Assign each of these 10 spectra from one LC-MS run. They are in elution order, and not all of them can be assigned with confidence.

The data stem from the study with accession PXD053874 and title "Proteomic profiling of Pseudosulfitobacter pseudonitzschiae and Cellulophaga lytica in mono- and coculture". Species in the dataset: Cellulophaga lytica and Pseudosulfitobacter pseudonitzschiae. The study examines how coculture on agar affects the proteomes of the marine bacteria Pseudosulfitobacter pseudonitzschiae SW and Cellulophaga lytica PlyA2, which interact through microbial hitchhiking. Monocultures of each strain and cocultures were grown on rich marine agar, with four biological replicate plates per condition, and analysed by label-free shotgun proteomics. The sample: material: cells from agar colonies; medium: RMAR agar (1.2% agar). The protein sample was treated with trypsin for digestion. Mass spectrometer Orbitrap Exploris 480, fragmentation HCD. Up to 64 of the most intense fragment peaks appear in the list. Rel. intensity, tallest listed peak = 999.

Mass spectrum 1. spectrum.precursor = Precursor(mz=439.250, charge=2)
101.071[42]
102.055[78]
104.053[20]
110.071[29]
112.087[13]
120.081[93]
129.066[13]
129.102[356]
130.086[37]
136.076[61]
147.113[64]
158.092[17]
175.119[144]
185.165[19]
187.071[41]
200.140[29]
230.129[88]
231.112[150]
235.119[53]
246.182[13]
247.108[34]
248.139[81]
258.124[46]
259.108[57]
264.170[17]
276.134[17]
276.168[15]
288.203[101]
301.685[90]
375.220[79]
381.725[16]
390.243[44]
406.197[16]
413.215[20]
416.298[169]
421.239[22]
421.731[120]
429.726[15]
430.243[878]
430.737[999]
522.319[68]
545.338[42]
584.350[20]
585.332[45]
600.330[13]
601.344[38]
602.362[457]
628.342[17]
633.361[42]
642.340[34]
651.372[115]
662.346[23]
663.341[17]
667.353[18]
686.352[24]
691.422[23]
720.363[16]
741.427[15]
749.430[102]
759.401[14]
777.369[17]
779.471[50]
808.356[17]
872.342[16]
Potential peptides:
1) QFGEKLR	near certain
Marked peaks: 175.119 is y1 +R | 288.203 is y2 +L | 416.298 is y3 +K | 545.338 is y4 +E | 602.362 is y5 +G | 301.685 is y5²⁺ | 749.430 is y6 +F | 375.220 is y6²⁺ | 276.134 is b2 +QF | 158.092 is y1-NH3 | 264.170 is y4-H2O²⁺ | 584.350 is y5-H2O | 585.332 is y5-NH3 | 258.124 is b2-H2O | 259.108 is b2-NH3 | 686.352 is b6-NH3 | 101.071 is a1 | 248.139 is a2 | 430.243 is p-H2O²⁺ | 430.737 is p-NH3²⁺ | 187.071 is GE internal | 102.055 is immonium E | 112.087 is immonium R-NH3 | 120.081 is immonium F

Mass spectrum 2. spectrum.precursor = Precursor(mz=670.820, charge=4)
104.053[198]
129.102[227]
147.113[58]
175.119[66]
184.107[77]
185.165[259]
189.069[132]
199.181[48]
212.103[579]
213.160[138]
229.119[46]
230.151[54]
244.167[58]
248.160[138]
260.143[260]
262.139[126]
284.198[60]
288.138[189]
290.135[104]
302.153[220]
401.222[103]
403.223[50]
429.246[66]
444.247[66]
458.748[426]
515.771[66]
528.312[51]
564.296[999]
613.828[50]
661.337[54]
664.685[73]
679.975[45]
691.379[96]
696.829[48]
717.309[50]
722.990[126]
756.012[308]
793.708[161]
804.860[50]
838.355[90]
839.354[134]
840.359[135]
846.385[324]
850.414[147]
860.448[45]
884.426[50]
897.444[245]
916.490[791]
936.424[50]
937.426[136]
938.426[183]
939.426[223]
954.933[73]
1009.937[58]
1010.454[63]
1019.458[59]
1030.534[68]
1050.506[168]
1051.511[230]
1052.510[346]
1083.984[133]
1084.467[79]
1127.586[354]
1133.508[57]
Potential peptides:
1) MGLIVEEDGKTDTSETKPDAAEDTK	near certain
Marked peaks: 147.113 is y1 +K | 248.160 is y2 +T | 846.385 is y8 | 696.829 is y13²⁺ | 804.860 is y15²⁺ +TD | 954.933 is y18²⁺ +DGK | 1019.458 is y19²⁺ +E | 679.975 is y19³⁺ | 1083.984 is y20²⁺ +E | 722.990 is y20³⁺ | 1133.508 is y21²⁺ +V | 756.012 is y21³⁺ | 793.708 is y22³⁺ +I | 850.414 is y24³⁺ +GL | 189.069 is b2 +MG | 302.153 is b3 +L | 129.102 is y1-H2O | 230.151 is y2-H2O | 1010.454 is y19-H2O²⁺ | 284.198 is GLI internal | 104.053 is immonium M
Probable co-eluting peptide: IVPNPQYVANPK, charge 2, m/z 670.37; its peaks: 213.160 is b2 | 244.167 is y2 | 429.246 is y4 | 528.312 is y5 | 691.379 is y6 | 916.490 is y8 | 1030.534 is y9 | 1127.586 is y10

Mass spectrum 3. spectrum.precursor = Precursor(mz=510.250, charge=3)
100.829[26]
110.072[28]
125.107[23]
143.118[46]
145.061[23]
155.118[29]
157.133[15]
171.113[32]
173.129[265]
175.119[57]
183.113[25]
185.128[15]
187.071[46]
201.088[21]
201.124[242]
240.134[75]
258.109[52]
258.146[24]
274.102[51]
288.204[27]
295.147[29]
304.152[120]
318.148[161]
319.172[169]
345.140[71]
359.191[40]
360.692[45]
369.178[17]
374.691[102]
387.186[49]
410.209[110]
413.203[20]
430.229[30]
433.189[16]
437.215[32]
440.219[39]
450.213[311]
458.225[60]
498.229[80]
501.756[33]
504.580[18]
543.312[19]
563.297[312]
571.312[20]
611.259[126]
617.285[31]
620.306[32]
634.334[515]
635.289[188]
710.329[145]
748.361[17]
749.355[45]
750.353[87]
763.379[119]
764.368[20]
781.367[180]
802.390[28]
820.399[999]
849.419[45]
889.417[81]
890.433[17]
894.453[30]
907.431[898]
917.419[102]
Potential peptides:
1) ERPDHLAVC[+71.0371]FDR	very likely
Marked peaks: 175.119 is y1 +R | 437.215 is y3 +FD | 611.259 is y4 +C[+71.0371] | 710.329 is y5 +V | 781.367 is y6 +A | 894.453 is y7 +L | 498.229 is b4 | 635.289 is b5 +H | 318.148 is b5²⁺ | 374.691 is b6²⁺ +L | 410.209 is b7²⁺ +A | 620.306 is b10²⁺ +VC[+71.0371]F | 617.285 is b5-H2O | 802.390 is b7-NH3 | 504.580 is p-NH3³⁺ | 110.072 is immonium H
Probable co-eluting peptide: LSGEALMGSR, charge 2, m/z 510.76; its peaks: 201.124 is b2 | 258.146 is b3 | 319.172 is y3 | 387.186 is b4 | 450.213 is y4 | 458.225 is b5 | 563.297 is y5 | 571.312 is b6 | 634.334 is y6 | 763.379 is y7 | 820.399 is y8 | 907.431 is y9

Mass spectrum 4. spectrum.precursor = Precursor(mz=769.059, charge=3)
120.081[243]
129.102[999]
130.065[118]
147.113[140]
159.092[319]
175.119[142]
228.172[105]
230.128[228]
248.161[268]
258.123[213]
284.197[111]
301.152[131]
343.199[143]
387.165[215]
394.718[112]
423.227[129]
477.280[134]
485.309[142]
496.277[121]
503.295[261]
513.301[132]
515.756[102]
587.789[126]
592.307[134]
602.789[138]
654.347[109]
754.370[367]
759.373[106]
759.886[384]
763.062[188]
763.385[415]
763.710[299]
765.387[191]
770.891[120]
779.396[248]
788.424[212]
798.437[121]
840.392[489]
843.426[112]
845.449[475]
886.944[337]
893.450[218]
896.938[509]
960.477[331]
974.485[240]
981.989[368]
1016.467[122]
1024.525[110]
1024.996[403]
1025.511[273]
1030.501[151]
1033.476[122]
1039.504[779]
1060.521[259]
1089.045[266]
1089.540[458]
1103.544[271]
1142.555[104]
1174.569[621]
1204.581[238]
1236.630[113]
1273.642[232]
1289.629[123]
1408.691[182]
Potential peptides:
1) KVDGILGDFGVSSHQFDKAER	near certain
Marked peaks: 175.119 is y1 +R | 503.295 is y4 +KAE | 765.387 is y6 +FD | 893.450 is y7 +Q | 1030.501 is y8 +H | 515.756 is y8²⁺ | 1204.581 is y10 +SS | 602.789 is y10²⁺ | 754.370 is y13²⁺ +FGV | 840.392 is y15²⁺ +GD | 896.938 is y16²⁺ +L | 981.989 is y18²⁺ +GI | 1039.504 is y19²⁺ +D | 1089.045 is y20²⁺ +V | 228.172 is b2 +KV | 343.199 is b3 +D | 513.301 is b5 +GI | 798.437 is b8 +LGD | 770.891 is b15²⁺ | 301.152 is y5-NH3²⁺ | 496.277 is b5-NH3 | 485.309 is a5 | 763.062 is p-H2O³⁺ | 763.385 is p-NH3³⁺ | 284.197 is GIL internal | 120.081 is immonium F | 1089.540 is y20²⁺ isotope

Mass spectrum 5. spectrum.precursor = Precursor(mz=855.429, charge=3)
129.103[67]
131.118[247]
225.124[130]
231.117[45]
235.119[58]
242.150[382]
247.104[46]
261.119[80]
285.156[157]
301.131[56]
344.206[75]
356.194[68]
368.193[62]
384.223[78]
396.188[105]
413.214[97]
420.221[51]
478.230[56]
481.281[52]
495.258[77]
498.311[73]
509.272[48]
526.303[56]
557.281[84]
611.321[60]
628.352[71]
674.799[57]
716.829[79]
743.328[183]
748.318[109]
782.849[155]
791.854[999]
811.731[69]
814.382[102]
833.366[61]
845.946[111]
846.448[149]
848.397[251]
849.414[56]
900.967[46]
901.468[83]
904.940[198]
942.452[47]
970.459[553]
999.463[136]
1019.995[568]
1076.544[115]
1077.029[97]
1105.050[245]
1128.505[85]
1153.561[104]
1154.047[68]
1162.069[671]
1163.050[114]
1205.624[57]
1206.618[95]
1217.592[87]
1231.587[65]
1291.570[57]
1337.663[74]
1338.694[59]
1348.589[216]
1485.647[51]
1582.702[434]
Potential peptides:
1) LQNGLVMLLPHGYEGQGAEHSSAR	near certain
Marked peaks: 420.221 is y4 | 557.281 is y5 +H | 814.382 is y8 +GAE | 999.463 is y10 +GQ | 1128.505 is y11 +E | 1291.570 is y12 +Y | 1348.589 is y13 +G | 674.799 is y13²⁺ | 1485.647 is y14 +H | 743.328 is y14²⁺ | 1582.702 is y15 +P | 791.854 is y15²⁺ | 848.397 is y16²⁺ +L | 904.940 is y17²⁺ +L | 970.459 is y18²⁺ +M | 1019.995 is y19²⁺ +V | 1076.544 is y20²⁺ +L | 1105.050 is y21²⁺ +G | 1162.069 is y22²⁺ +N | 242.150 is b2 +LQ | 356.194 is b3 +N | 413.214 is b4 +G | 526.303 is b5 +L | 782.849 is y15-H2O²⁺ | 1153.561 is y22-NH3²⁺ | 1217.592 is y23-NH3²⁺ | 225.124 is b2-NH3 | 396.188 is b4-NH3 | 509.272 is b5-NH3 | 628.352 is b12-H2O²⁺ | 231.117 is VM internal | 235.119 is PH internal | 285.156 is NGL internal | 384.223 is NGLV internal

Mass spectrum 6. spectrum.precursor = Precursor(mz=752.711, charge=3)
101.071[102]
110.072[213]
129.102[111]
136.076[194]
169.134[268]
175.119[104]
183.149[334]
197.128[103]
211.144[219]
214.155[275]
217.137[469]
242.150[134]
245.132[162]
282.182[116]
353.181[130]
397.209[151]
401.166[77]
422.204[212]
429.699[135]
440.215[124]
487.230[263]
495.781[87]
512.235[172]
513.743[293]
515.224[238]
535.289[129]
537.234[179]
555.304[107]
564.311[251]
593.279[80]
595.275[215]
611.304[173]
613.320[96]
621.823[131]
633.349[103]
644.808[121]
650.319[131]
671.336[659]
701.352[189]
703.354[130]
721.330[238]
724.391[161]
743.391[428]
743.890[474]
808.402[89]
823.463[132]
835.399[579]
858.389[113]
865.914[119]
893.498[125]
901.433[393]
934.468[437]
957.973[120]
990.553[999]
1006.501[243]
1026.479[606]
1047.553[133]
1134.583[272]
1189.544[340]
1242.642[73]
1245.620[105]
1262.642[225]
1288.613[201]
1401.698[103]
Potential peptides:
1) IMPLADDVIVYPAHGAGSAC[+71.0371]GK	very likely
Marked peaks: 721.330 is y8 | 858.389 is y9 +H | 429.699 is y9²⁺ | 1026.479 is y11 +PA | 513.743 is y11²⁺ | 1189.544 is y12 +Y | 595.275 is y12²⁺ | 1288.613 is y13 +V | 644.808 is y13²⁺ | 1401.698 is y14 +I | 701.352 is y14²⁺ | 808.402 is y16²⁺ +DV | 865.914 is y17²⁺ +D | 901.433 is y18²⁺ +A | 957.973 is y19²⁺ +L | 1006.501 is y20²⁺ +P | 671.336 is y20³⁺ | 245.132 is b2 +IM | 129.102 is y1-H2O | 217.137 is a2 | 282.182 is PLA internal | 397.209 is PLAD internal | 401.166 is ADDV internal | 512.235 is PLADD internal | 611.304 is PLADDV internal | 110.072 is immonium H | 136.076 is immonium Y

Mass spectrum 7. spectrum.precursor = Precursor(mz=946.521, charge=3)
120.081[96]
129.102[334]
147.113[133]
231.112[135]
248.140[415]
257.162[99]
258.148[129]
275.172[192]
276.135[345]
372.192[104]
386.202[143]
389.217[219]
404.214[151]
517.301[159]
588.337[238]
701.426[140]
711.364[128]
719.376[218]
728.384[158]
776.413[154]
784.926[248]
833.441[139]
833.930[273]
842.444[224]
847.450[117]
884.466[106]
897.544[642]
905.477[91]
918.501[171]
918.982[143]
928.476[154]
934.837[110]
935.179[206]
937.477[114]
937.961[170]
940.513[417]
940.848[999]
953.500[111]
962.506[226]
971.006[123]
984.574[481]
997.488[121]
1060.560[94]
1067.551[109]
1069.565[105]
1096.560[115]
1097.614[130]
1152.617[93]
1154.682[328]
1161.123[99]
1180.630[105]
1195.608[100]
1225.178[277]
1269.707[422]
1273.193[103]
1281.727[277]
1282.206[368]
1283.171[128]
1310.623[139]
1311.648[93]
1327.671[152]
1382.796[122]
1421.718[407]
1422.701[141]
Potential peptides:
1) QFLGGLERPDVDKIDGLSPVIAIEQK	near certain
Marked peaks: 147.113 is y1 +K | 275.172 is y2 +Q | 404.214 is y3 +E | 517.301 is y4 +I | 588.337 is y5 +A | 701.426 is y6 +I | 897.544 is y8 +PV | 984.574 is y9 +S | 1154.682 is y11 +GL | 1269.707 is y12 +D | 1382.796 is y13 +I | 1225.178 is y23²⁺ | 1281.727 is y24²⁺ +L | 276.135 is b2 +QF | 389.217 is b3 +L | 1327.671 is b12 | 728.384 is b13²⁺ +K | 784.926 is b14²⁺ +I | 842.444 is b15²⁺ +D | 971.006 is b18²⁺ +GLS | 1161.123 is b22²⁺ | 1282.206 is b24²⁺ +IE | 129.102 is y1-H2O | 257.162 is y2-H2O | 258.148 is y2-NH3 | 386.202 is y3-H2O | 372.192 is b3-NH3 | 884.466 is b8-NH3 | 1096.560 is b10-NH3 | 1195.608 is b11-NH3 | 1310.623 is b12-NH3 | 719.376 is b13-H2O²⁺ | 776.413 is b14-NH3²⁺ | 833.441 is b15-H2O²⁺ | 833.930 is b15-NH3²⁺ | 918.501 is b17-H2O²⁺ | 918.982 is b17-NH3²⁺ | 962.506 is b18-NH3²⁺ | 1060.560 is b20-NH3²⁺ | 1152.617 is b22-NH3²⁺ | 1273.193 is b24-H2O²⁺ | 248.140 is a2 | 940.513 is p-H2O³⁺ | 940.848 is p-NH3³⁺ | 120.081 is immonium F

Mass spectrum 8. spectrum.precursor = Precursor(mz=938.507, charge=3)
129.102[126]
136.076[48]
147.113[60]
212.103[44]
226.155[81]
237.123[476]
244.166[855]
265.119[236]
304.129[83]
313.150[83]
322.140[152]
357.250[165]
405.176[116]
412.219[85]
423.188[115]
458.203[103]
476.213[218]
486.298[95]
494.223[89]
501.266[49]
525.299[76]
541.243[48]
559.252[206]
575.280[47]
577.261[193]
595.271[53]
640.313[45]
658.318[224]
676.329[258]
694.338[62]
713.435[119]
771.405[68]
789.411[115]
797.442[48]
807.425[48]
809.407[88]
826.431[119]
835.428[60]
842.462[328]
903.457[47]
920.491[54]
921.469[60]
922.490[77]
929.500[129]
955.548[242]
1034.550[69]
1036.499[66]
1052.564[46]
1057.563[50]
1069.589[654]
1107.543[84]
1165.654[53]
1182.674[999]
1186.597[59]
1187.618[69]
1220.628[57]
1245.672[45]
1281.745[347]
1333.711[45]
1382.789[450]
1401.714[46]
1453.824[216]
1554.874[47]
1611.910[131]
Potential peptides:
1) LKIDETGAATGEIIDVSNAVDDLTKPK	toss-up
Marked peaks: 147.113 is y1 +K | 244.166 is y2 +P | 1187.618 is y11 | 1401.714 is y13 +DV | 1057.563 is b11 | 1186.597 is b12 +E | 129.102 is y1-H2O | 226.155 is y2-H2O

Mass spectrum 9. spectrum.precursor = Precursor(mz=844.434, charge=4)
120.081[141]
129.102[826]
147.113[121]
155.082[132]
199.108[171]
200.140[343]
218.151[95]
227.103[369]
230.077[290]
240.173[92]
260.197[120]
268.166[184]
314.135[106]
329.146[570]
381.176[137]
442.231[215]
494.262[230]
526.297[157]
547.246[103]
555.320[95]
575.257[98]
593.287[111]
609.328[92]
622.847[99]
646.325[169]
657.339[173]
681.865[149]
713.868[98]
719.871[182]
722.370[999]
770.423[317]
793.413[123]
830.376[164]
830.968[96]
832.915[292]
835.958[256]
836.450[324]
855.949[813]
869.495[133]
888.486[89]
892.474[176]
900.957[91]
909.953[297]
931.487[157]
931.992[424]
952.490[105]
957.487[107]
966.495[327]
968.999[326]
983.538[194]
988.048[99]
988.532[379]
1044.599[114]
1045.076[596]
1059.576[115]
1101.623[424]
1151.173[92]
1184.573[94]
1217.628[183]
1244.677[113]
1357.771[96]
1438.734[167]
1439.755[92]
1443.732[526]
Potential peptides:
1) AKTYESIVKGETMPEPGLPESFNVLMHELK	near certain
Marked peaks: 147.113 is y1 +K | 260.197 is y2 +L | 526.297 is y4 +HE | 657.339 is y5 +M | 770.423 is y6 +L | 869.495 is y7 +V | 983.538 is y8 +N | 1217.628 is y10 +SF | 609.328 is y10²⁺ | 1443.732 is y12 +PE | 722.370 is y12²⁺ | 855.949 is y15²⁺ +PGL | 968.999 is y17²⁺ +PE | 646.325 is y17³⁺ | 200.140 is b2 +AK | 593.287 is b5 +TYE | 793.413 is b7 +SI | 892.474 is b8 +V | 1438.734 is b13 | 719.871 is b13²⁺ | 832.915 is b15²⁺ +PE | 909.953 is b17²⁺ +PG | 966.495 is b18²⁺ +L | 129.102 is y1-H2O | 1059.576 is b10-H2O | 900.957 is b17-H2O²⁺ | 957.487 is b18-H2O²⁺ | 155.082 is PG internal | 199.108 is PE-CO internal | 227.103 is PE internal | 268.166 is PGL internal | 314.135 is PES internal | 381.176 is PEPG internal | 494.262 is PEPGL internal | 120.081 is immonium F

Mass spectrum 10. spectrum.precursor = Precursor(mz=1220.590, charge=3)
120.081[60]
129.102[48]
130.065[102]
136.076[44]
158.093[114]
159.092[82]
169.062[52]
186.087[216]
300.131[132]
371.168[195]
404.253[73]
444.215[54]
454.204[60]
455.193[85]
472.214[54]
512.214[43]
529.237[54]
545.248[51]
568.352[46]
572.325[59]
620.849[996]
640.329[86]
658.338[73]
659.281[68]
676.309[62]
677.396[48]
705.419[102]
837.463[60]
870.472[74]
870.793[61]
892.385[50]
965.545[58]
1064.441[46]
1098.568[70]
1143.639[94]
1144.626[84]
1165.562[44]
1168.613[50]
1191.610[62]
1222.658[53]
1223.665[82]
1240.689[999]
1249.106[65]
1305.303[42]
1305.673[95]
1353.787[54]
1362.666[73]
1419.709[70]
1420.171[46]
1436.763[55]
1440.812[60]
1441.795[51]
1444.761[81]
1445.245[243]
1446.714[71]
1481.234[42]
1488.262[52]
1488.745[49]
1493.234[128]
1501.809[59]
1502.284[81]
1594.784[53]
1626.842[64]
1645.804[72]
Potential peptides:
1) NANATGFFNNIDWSGNYFWSLPPNNISTIKEK	very likely
Marked peaks: 404.253 is y3 +KEK | 705.419 is y6 +STI | 1143.639 is y10 | 572.325 is y10²⁺ | 1240.689 is y11 +P | 620.849 is y11²⁺ | 1353.787 is y12 +L | 677.396 is y12²⁺ | 1440.812 is y13 +S | 1594.784 is y27²⁺ | 186.087 is b2 +NA | 300.131 is b3 +N | 371.168 is b4 +A | 472.214 is b5 +T | 529.237 is b6 +G | 676.309 is b7 +F | 129.102 is y1-H2O | 1223.665 is y11-NH3 | 169.062 is b2-NH3 | 454.204 is b5-H2O | 455.193 is b5-NH3 | 512.214 is b6-NH3 | 659.281 is b7-NH3 | 158.093 is a2 | 120.081 is immonium F | 136.076 is immonium Y | 159.092 is immonium W